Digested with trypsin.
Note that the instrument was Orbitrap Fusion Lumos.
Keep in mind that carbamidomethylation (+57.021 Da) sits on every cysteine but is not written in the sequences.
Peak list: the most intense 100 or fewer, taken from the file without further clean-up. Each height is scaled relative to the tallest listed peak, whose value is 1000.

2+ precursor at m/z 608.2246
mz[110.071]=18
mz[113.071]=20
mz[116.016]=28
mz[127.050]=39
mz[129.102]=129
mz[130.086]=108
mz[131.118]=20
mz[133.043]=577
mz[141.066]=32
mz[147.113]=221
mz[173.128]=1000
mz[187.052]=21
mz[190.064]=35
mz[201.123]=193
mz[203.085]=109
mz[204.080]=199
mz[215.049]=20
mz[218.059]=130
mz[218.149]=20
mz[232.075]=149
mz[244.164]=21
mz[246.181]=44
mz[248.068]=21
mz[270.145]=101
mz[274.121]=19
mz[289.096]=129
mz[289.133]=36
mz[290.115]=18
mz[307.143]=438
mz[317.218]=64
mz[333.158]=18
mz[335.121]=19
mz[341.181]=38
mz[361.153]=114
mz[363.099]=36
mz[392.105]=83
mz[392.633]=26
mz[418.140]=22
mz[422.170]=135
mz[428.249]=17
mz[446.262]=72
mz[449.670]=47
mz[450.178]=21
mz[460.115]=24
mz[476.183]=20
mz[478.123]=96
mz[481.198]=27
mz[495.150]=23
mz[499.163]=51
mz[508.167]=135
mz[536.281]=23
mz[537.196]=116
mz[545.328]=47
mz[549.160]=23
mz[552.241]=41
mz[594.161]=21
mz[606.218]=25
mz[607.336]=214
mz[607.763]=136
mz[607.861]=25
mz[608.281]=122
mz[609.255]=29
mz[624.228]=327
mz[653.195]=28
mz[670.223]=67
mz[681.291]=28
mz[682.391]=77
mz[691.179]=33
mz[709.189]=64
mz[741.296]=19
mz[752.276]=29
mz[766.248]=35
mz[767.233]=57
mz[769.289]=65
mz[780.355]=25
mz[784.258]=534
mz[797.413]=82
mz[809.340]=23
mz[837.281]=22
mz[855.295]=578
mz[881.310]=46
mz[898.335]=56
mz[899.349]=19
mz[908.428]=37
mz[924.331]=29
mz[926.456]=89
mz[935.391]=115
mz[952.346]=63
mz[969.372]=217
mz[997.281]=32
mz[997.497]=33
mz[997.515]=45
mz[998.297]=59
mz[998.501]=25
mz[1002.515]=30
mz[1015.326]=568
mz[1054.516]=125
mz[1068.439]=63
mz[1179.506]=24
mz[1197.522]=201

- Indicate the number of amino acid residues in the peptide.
  It contains 10 residues.

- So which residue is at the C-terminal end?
  The residue is lysine (K).

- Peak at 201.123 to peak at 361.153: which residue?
  The difference is 160.030, which corresponds to cysteine (C) with carbamidomethylation, residue mass 160.031.

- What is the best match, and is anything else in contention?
  SLCACSDDCK
Probability: 0.99

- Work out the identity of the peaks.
  147.113 y_1, 307.143 y_2, 422.170 y_3, 537.196 y_4, 624.228 y_5, 784.258 y_6, 392.633 y_6^2, 855.295 y_7, 1015.326 y_8, 508.167 y_8^2, 201.123 b_2, 361.153 b_3, 129.102 y_1-H2O, 130.086 y_1-NH3, 289.133 y_2-H2O, 290.115 y_2-NH3, 606.218 y_5-H2O, 766.248 y_6-H2O, 767.233 y_6-NH3, 837.281 y_7-H2O, 998.297 y_8-NH3, 499.163 y_8-H2O^2, 173.128 a_2, 333.158 a_3, 204.080 internal CA-CO, 232.075 internal CA, 248.068 internal CS, 274.121 internal LC, 363.099 internal CSD, 392.105 internal CAC, 478.123 internal CSDD, 133.043 C(cam) immonium

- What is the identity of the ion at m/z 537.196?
  The peak at m/z 537.196 belongs to y_4, i.e. the last 4 residues (DDCK), charge 1+.

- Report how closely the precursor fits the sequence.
  theoretical_mz=608.2256; error=-1.6 ppm.

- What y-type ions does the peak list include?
  y1, y2, y3, y4, y5, y6, y7 and y8.